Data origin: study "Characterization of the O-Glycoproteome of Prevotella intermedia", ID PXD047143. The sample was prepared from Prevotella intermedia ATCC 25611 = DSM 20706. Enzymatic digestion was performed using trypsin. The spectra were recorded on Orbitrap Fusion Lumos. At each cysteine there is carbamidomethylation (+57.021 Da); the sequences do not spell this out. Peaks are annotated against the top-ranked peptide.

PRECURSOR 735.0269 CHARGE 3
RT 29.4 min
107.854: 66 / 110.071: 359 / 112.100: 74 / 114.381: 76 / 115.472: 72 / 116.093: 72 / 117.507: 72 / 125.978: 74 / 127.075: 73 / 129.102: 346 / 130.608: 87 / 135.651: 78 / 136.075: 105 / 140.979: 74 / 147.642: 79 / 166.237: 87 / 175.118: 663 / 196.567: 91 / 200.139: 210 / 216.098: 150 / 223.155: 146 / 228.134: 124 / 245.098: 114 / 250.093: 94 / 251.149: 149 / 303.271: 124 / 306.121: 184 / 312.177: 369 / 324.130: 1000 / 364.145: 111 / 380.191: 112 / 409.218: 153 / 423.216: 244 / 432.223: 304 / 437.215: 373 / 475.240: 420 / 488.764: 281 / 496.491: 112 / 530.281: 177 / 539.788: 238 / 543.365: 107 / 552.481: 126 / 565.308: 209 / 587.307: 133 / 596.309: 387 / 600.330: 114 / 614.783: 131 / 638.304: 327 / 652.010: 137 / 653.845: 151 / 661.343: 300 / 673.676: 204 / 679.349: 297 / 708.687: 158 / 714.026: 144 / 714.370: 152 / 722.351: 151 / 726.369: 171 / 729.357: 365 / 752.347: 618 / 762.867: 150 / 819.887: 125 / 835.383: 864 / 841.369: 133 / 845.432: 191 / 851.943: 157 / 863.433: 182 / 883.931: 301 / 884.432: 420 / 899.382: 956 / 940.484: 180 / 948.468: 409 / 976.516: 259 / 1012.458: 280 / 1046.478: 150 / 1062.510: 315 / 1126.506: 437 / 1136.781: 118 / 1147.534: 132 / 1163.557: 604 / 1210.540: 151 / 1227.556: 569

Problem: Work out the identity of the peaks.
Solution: imm H at 110.071, imm Y at 136.075, y1 at 175.118, internal NI-CO at 200.139, internal TN at 216.098, internal HL-CO at 223.155, internal NI at 228.134, internal HL at 251.149, b3-H2O at 306.121, y2 at 312.177, b3 at 324.130, b7-NH3++ at 380.191, a4 at 409.218, b8-H2O++ at 423.216, b8++ at 432.223, b4 at 437.215, y3 at 475.240, b9++ at 488.764, b10-H2O++ at 530.281, b5 at 565.308, b11-H2O++ at 587.307, b11++ at 596.309, y4 at 638.304, b6-H2O at 661.343, b6 at 679.349, b13++ at 726.369, p-NH3+++ at 729.357, y5 at 752.347, y12++ at 762.867, y13++ at 819.887, y6-CH4SO at 835.383, b8-H2O at 845.432, b8 at 863.433, y14++ at 883.931, y14++ M+1 at 884.432, y6 at 899.382, y15++ at 940.484, y7-CH4SO at 948.468, b9 at 976.516, y7 at 1012.458, y8-CH4SO at 1062.510, y8 at 1126.506, y9-CH4SO at 1163.557, y9-NH3 at 1210.540, y9 at 1227.556

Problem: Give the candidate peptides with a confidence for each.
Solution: GEHLKNPSITNIM[+15.9949]NYYHR
Estimated probability: 99%

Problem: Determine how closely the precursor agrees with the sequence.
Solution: Calculation gives m/z 735.0286, hence an error of -2.3 ppm.

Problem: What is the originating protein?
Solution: Peptidase M16 (CTM58_01135, A0A2M8TSA9), residues 247 to 264 (other genes whose proteins hold it: 13).